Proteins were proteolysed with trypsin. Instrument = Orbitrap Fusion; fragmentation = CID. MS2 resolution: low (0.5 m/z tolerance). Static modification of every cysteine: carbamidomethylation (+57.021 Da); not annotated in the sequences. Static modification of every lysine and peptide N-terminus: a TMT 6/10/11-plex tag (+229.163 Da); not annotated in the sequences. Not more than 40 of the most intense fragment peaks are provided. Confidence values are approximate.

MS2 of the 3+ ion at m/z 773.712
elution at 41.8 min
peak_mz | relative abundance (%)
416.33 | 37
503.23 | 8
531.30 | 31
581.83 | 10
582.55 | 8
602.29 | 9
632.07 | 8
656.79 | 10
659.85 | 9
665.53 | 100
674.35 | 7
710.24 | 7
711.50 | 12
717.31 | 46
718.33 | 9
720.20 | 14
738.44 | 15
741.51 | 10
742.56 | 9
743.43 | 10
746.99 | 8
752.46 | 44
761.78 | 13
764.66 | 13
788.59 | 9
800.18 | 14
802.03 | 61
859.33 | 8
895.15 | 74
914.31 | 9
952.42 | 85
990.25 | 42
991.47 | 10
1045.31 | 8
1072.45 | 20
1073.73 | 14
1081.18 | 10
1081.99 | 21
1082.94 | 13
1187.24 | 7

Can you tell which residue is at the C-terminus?
Arginine, written R.

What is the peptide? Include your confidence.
{"CLVDASDTSQGRGPDDLQR": "99%"}

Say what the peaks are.
416.33 y3 | 503.23 b2 | 531.30 y4 | 602.29 b3 | 665.53 y12++ | 717.31 b4 | 718.33 b4 isotope | 743.43 y6 | 788.59 b5 or b13++ | 800.18 y7 | 802.03 y15++ | 859.33 y16++ | 895.15 b15++ | 952.42 b16++ | 990.25 b7